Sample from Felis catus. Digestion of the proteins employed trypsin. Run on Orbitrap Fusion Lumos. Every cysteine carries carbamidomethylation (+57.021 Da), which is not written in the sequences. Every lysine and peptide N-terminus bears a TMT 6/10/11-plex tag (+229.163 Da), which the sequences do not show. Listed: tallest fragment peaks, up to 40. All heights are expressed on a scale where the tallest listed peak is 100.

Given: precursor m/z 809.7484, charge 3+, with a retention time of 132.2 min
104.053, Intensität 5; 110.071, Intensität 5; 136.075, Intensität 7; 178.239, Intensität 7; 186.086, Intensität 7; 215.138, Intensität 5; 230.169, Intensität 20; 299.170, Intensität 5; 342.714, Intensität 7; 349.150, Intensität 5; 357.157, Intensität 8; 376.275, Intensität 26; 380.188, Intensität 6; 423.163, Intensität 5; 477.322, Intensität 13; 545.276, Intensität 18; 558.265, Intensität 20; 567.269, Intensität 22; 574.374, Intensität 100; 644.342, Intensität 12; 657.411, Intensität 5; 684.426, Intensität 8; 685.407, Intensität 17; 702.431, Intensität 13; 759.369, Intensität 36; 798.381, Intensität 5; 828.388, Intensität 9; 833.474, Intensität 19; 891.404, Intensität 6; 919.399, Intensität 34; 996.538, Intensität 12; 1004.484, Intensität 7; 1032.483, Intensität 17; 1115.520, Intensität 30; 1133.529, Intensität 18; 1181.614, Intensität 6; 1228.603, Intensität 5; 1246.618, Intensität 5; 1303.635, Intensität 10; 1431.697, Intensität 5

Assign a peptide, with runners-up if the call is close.
EADVDCLTLGQYMQPTK - confident, 99%

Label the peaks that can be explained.
376.275,y(1)+
477.322,y(2)+
574.374,y(3)+
702.431,y(4)+
833.474,y(5)+
996.538,y(6)+
1181.614,y(8)+
545.276,b(3)+
644.342,b(4)+
759.369,b(5)+
919.399,b(6)+
1032.483,b(7)+
1133.529,b(8)+
1246.618,b(9)+
1303.635,b(10)+
1431.697,b(11)+
684.426,y(4)-H2O+
685.407,y(4)-NH3+
342.714,y(4)-H2O++
1115.520,b(8)-H2O+
1228.603,b(9)-H2O+
891.404,a(6)+
1004.484,a(7)+
186.086,int(GQ)
215.138,int(LT)
299.170,int(LGQ)
349.150,int(GQY)
357.157,int(MQP)
104.053,imm M
136.075,imm Y
230.169,whole tag

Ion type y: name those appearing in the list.
y1, y2, y3, y4, y5, y6 and y8.

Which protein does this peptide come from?
Lipoyl synthase, mitochondrial (LIAS, A0ABI7YHY5), residues 298 to 314.